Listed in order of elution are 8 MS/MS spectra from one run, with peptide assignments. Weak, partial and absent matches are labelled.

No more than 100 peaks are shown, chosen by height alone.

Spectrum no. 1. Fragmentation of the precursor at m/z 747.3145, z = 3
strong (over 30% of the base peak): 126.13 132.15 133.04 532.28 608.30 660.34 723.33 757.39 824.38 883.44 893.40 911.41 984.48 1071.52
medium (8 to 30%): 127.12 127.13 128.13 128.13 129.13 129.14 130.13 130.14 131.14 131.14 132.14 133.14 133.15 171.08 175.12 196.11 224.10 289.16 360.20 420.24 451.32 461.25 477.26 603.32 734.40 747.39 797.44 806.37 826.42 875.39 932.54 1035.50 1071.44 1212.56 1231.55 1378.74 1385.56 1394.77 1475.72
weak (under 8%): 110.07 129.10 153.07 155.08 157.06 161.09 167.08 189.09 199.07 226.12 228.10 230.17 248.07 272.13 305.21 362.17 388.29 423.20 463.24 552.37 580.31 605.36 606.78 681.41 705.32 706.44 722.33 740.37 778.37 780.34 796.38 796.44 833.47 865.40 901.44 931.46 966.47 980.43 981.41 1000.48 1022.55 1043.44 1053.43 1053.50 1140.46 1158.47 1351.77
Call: [TMTpro]-DGMDTSC[Carbamidomethyl]STGS[Phospho]PGAATANR
Probability: 0.99
Precursor mass error: +0.4 ppm | Protein match: Sphingosine 1-phosphate receptor 5 (S1pr5, Q9JKM5) | Position in protein: 374-392
Identified fragments:
175.12: y1
289.16: y2
360.20: y3
461.25: y4
532.28: y5
603.32: y6
660.34: y7
757.39: y8
981.41: y10
420.24: b1
477.26: b2
608.30: b3
723.33: b4
824.38: b5
911.41: b6
1071.44: b7
1158.47: b8
272.13: y2-NH3
740.37: y8-NH3
826.42: y9-H3PO4
883.44: y10-H3PO4
984.48: y11-H3PO4
1071.52: y12-H3PO4
1231.55: y13-H3PO4
705.32: b4-H2O
806.37: b5-H2O
893.40: b6-H2O
1053.43: b7-H2O
1140.46: b8-H2O
1385.56: b11-H3PO4
580.31: a3
796.38: a5
1043.44: a7
155.08: int PG
161.09: int TS-CO
171.08: int TS-H2O
189.09: int TS
226.12: int PGA
248.07: int SC[Carbamidomethyl]
133.04: immonium C(cam)
305.21: cleaved tag
126.13: reporter
127.12: reporter
127.13: reporter
128.13: reporter
128.13: reporter
129.13: reporter
129.14: reporter
130.13: reporter
130.14: reporter
131.14: reporter
131.14: reporter
132.14: reporter
132.15: reporter
133.14: reporter
133.15: reporter

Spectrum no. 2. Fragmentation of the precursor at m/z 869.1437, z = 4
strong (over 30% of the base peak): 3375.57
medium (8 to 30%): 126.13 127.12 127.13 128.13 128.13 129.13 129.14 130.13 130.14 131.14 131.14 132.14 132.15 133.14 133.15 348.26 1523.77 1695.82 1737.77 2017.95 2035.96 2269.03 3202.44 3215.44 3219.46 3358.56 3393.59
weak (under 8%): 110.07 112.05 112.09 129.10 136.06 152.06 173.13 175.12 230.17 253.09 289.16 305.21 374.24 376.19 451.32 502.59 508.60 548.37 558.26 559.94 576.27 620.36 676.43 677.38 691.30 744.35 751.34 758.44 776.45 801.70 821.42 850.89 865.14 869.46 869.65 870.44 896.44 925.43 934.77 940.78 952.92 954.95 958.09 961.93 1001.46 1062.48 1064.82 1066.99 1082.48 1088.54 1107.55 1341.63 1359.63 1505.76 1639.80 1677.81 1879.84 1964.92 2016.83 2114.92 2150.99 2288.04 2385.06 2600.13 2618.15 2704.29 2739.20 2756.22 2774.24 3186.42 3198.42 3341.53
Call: [TMTpro]-SLDGVS[Phospho]ENHDAGPDGDK[TMTpro]REDDAESGGR
Probability: 0.95
Not ruled out: [TMTpro]-S[Phospho]LDGVSENHDAGPDGDK[TMTpro]REDDAESGGR (prob. 0.05)
Same sequence; the site is what is uncertain.
Precursor mass error: -4.8 ppm | Protein match: Erythrocyte membrane protein band 4.1-like 1 (Epb41l1, D4ACZ4) | Position in protein: 430-456
Identified fragments (best match):
175.12: y1
289.16: y3
376.19: y4
576.27: y6
691.30: y7
1523.77: y11
508.60: y11+++
1695.82: y13
1964.92: y16
2035.96: y17
2150.99: y18
2288.04: y19
620.36: b3
677.38: b4
776.45: b5
1062.48: b24+++
558.26: y6-H2O
1505.76: y11-H2O
1677.81: y13-H2O
2017.95: y17-H2O
1066.99: y18-H2O++
2385.06: y20-NH3
2600.13: y22-H3PO4
2756.22: y24-H3PO4
758.44: b5-H2O
925.43: b6-H2O
110.07: immonium H
112.09: immonium R-NH3
305.21: cleaved tag
126.13: reporter
127.12: reporter
127.13: reporter
128.13: reporter
128.13: reporter
129.13: reporter
129.14: reporter
130.13: reporter
130.14: reporter
131.14: reporter
131.14: reporter
132.14: reporter
132.15: reporter
133.14: reporter
133.15: reporter

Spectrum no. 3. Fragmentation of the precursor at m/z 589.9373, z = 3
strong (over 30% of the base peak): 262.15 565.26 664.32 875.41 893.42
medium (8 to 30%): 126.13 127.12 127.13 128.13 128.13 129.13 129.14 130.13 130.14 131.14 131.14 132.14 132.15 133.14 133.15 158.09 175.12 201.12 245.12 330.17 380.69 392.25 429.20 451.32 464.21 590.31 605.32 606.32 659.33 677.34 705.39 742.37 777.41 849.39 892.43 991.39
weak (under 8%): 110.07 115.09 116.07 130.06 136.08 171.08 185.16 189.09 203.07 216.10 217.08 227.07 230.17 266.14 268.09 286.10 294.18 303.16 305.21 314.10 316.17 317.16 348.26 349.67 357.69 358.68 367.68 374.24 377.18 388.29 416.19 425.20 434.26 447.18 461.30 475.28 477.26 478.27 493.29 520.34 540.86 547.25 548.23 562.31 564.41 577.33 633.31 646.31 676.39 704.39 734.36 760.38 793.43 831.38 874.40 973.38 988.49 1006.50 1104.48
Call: [TMTpro]-STS[Phospho]DTDLVTSDSR
Probability: 0.95
Precursor mass error: +0.3 ppm | Protein match: HECT-type E3 ubiquitin transferase (Hecw1, A6K9C4) | Position in protein: 67-79
Identified fragments:
175.12: y1
262.15: y2
377.18: y3
464.21: y4
565.26: y5
664.32: y6
777.41: y7
892.43: y8
392.25: b1
493.29: b2
991.39: b6
1104.48: b7
158.09: y1-NH3
245.12: y2-NH3
447.18: y4-NH3
547.25: y5-H2O
548.23: y5-NH3
646.31: y6-H2O
760.38: y7-NH3
380.69: y7-NH3++
875.41: y8-NH3
475.28: b2-H2O
562.31: b3-H3PO4
677.34: b4-H3PO4
893.42: b6-H3PO4
973.38: b6-H2O
1006.50: b7-H3PO4
171.08: int TS-H2O
189.09: int TS
201.12: int VT
203.07: int SD
217.08: int DT
305.21: cleaved tag
126.13: reporter
127.12: reporter
127.13: reporter
128.13: reporter
128.13: reporter
129.13: reporter
129.14: reporter
130.13: reporter
130.14: reporter
131.14: reporter
131.14: reporter
132.14: reporter
132.15: reporter
133.14: reporter
133.15: reporter

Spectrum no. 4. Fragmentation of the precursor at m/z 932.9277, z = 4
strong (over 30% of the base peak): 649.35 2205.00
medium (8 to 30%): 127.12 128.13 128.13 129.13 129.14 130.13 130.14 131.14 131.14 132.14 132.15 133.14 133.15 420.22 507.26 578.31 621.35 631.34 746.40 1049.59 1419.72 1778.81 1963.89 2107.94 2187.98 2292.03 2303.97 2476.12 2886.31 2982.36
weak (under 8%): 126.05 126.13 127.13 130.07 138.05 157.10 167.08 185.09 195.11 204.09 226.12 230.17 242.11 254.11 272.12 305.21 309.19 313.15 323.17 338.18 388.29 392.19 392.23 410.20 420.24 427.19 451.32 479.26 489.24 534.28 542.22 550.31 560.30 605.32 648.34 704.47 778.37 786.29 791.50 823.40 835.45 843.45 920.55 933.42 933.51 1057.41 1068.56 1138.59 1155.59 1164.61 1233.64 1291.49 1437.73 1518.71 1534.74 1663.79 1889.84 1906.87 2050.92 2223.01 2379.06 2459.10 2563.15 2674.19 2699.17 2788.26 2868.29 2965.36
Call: [TMTpro]-DGTAPPPQSPSSPGSGQDEDWS[Phospho]DEESPRK[TMTpro]
Probability: 0.98
Precursor mass error: +1.2 ppm | Protein match: Protein kinase C and casein kinase substrate in neurons 3 (Pacsin3, A0A8I6AS02) | Position in protein: 425-453
Identified fragments:
451.32: y1
704.47: y3
791.50: y4
920.55: y5
1049.59: y6
1164.61: y7
420.24: b1
578.31: b3
649.35: b4
746.40: b5
843.45: b6
1068.56: b8
1155.59: b9
1233.64: y8-H3PO4
1419.72: y9-H3PO4
1534.74: y10-H3PO4
1663.79: y11-H3PO4
1778.81: y12-H3PO4
1906.87: y13-H3PO4
1963.89: y14-H3PO4
2050.92: y15-H3PO4
2107.94: y16-H3PO4
2205.00: y17-H3PO4
2292.03: y18-H3PO4
2379.06: y19-H3PO4
2476.12: y20-H3PO4
2563.15: y21-H3PO4
2788.26: y23-H3PO4
2982.36: y25-H3PO4
560.30: b3-H2O
631.34: b4-H2O
550.31: a3
621.35: a4
157.10: int SP-CO
167.08: int SP-H2O
185.09: int SP
195.11: int PP
226.12: int PQ
242.11: int SPG
254.11: int SPS-H2O
272.12: int SPS
313.15: int PQS
323.17: int PPQ
410.20: int PPQS
420.22: int PPPQ
427.19: int PGSGQ
507.26: int PPPQS
542.22: int PGSGQD
305.21: cleaved tag
126.13: reporter
127.12: reporter
127.13: reporter
128.13: reporter
128.13: reporter
129.13: reporter
129.14: reporter
130.13: reporter
130.14: reporter
131.14: reporter
131.14: reporter
132.14: reporter
132.15: reporter
133.14: reporter
133.15: reporter

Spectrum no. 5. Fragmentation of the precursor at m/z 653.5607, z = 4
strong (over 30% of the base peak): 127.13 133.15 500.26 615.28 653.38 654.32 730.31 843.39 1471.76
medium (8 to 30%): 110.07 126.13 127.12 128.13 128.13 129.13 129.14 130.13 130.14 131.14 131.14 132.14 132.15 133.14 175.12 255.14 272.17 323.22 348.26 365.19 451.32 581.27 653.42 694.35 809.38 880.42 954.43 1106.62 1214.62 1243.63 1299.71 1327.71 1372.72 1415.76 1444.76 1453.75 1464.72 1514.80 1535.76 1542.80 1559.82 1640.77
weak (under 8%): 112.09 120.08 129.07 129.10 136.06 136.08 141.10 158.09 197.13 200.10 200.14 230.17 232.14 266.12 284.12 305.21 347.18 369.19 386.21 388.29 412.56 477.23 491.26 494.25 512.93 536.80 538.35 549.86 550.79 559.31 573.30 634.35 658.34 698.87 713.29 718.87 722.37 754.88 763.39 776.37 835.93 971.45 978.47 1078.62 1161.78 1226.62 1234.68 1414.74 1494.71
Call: [TMTpro]-NLHQSNFS[Phospho]LSGAQIDDNNPR
Probability: 0.75
Not ruled out: [TMTpro]-NLHQSNFSLS[Phospho]GAQIDDNNPR (prob. 0.20); [TMTpro]-NLHQS[Phospho]NFSLSGAQIDDNNPR (prob. 0.05)
Same sequence; the site is what is uncertain.
Protein match: Dihydropyrimidinase-related protein 1 (Crmp1, Q62950) | Position in protein: 533-552
Identified fragments (best match):
175.12: y1
272.17: y2
386.21: y3
500.26: y4
615.28: y5
730.31: y6
843.39: y7
971.45: y8
573.30: b7++
1640.77: b12
158.09: y1-NH3
255.14: y2-NH3
369.19: y3-NH3
713.29: y6-NH3
954.43: y8-NH3
477.23: y8-H2O++
491.26: b6-NH3++
1214.62: b8-H3PO4
1327.71: b9-H3PO4
1414.74: b10-H3PO4
1494.71: b10-H2O
1471.76: b11-H3PO4
776.37: b11-H2O++
1542.80: b12-H3PO4
835.93: b13-H3PO4++
129.07: int GA
200.10: int AQ
266.12: int HQ
110.07: immonium H
112.09: immonium R-NH3
120.08: immonium F
305.21: cleaved tag
126.13: reporter
127.12: reporter
127.13: reporter
128.13: reporter
128.13: reporter
129.13: reporter
129.14: reporter
130.13: reporter
130.14: reporter
131.14: reporter
131.14: reporter
132.14: reporter
132.15: reporter
133.14: reporter
133.15: reporter

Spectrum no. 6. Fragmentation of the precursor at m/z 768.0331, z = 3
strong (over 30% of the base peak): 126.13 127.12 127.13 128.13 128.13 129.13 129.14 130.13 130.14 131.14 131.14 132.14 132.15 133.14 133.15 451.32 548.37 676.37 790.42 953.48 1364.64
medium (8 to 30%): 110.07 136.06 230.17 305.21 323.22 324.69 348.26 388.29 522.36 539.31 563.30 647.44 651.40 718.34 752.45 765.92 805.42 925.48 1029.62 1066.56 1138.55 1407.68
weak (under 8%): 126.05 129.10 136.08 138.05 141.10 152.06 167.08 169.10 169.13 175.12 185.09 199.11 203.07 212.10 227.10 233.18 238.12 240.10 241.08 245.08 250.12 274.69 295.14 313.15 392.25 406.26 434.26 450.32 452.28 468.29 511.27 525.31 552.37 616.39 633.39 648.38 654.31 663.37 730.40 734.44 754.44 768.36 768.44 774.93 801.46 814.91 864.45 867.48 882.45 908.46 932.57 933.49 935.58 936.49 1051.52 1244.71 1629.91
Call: [TMTpro]-FSHNYLSDS[Phospho]DTEAK[TMTpro]
Probability: 0.70
Not ruled out: [TMTpro]-FSHNYLS[Phospho]DSDTEAK[TMTpro] (prob. 0.30)
Same sequence; the site is what is uncertain.
Identified fragments (best match):
451.32: y1
522.36: y2
651.40: y3
752.45: y4
867.48: y5
452.28: b1
539.31: b2
676.37: b3
790.42: b4
953.48: b5
1066.56: b6
633.39: y3-H2O
734.44: y4-H2O
936.49: y6-H3PO4
1051.52: y7-H3PO4
1138.55: y8-H3PO4
648.38: a3
925.48: a5
203.07: int SD
110.07: immonium H
136.08: immonium Y
305.21: cleaved tag
126.13: reporter
127.12: reporter
127.13: reporter
128.13: reporter
128.13: reporter
129.13: reporter
129.14: reporter
130.13: reporter
130.14: reporter
131.14: reporter
131.14: reporter
132.14: reporter
132.15: reporter
133.14: reporter
133.15: reporter

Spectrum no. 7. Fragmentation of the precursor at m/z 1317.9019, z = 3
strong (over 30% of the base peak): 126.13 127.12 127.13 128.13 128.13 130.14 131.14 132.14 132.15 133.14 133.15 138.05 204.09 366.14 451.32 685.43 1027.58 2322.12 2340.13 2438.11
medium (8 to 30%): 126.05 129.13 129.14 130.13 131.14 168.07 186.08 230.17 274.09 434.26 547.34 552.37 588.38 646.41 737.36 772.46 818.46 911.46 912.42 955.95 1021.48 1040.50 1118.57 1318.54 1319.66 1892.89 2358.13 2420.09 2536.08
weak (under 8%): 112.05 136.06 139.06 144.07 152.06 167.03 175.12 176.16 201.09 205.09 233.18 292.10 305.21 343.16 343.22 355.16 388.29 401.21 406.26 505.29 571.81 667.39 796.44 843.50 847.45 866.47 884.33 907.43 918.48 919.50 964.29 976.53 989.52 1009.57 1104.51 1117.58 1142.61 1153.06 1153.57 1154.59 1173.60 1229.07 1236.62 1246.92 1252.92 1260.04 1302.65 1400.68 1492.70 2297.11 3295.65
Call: [TMTpro]-ELVGDTGS[Phospho]QEGDNEQPS[Phospho]GSEAEEDPSASPHK[TMTpro]
Probability: 0.55
Not ruled out: [TMTpro]-ELVGDTGS[Phospho]QEGDNEQPSGS[Phospho]EAEEDPSASPHK[TMTpro] (prob. 0.30); [TMTpro]-ELVGDTGSQEGDNEQPS[Phospho]GS[Phospho]EAEEDPSASPHK[TMTpro] (prob. 0.15)
Same sequence; the site is what is uncertain.
Protein match: Small integral membrane protein 13 (Smim13, D3ZR35) | Position in protein: 43-73
Identified fragments (best match):
451.32: y1
588.38: y2
685.43: y3
343.22: y3++
772.46: y4
843.50: y5
1027.58: y7
1142.61: y8
571.81: y8++
1400.68: y10
434.26: b1
547.34: b2
646.41: b3
818.46: b5
919.50: b6
976.53: b7
1009.57: y7-H2O
505.29: y7-H2O++
907.43: y15-H3PO4++
955.95: y16-H3PO4++
1173.60: b9-H3PO4
1302.65: b10-H3PO4
406.26: a1
343.16: int PSAS
355.16: int EQP
305.21: cleaved tag
126.13: reporter
127.12: reporter
127.13: reporter
128.13: reporter
128.13: reporter
129.13: reporter
129.14: reporter
130.13: reporter
130.14: reporter
131.14: reporter
131.14: reporter
132.14: reporter
132.15: reporter
133.14: reporter
133.15: reporter

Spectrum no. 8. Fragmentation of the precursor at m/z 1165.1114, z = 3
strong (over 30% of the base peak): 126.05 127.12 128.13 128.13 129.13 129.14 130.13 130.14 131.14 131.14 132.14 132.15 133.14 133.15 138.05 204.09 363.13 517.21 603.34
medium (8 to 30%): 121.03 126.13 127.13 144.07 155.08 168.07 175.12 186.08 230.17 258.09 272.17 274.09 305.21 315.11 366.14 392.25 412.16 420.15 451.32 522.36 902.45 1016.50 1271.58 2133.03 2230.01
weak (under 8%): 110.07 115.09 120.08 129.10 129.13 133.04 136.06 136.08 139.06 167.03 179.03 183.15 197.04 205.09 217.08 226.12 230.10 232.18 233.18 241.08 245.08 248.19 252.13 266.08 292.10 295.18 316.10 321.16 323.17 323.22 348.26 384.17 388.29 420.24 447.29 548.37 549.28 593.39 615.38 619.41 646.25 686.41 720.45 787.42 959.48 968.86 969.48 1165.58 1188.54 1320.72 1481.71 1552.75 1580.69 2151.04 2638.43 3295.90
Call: [TMTpro]-SPNPSDGGGDT[Phospho]PLAQS[Phospho]DEEDGDGGGAEPGPC[Carbamidomethyl]S
Probability: 0.99
Precursor mass error: -0.6 ppm
Identified fragments:
266.08: y2
363.13: y3
420.15: y4
517.21: y5
646.25: y6
392.25: b1
603.34: b3
787.42: b5
902.45: b6
959.48: b7
1016.50: b8
1188.54: b10
1271.58: b11-H3PO4
1481.71: b13-H3PO4
1552.75: b14-H3PO4
252.13: int PGP
315.11: int GPC[Carbamidomethyl]
412.16: int PGPC[Carbamidomethyl]
133.04: immonium C(cam)
305.21: cleaved tag
126.13: reporter
127.12: reporter
127.13: reporter
128.13: reporter
128.13: reporter
129.13: reporter
129.13: reporter
129.14: reporter
130.13: reporter
130.14: reporter
131.14: reporter
131.14: reporter
132.14: reporter
132.15: reporter
133.14: reporter
133.15: reporter

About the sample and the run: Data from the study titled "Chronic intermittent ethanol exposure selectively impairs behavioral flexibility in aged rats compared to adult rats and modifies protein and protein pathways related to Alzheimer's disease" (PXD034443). Organism of origin: Rattus norvegicus. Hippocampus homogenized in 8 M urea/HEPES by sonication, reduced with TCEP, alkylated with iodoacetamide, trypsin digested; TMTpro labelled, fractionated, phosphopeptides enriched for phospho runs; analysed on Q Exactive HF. Digestion enzyme: trypsin. Spectrometer: Q Exactive HF.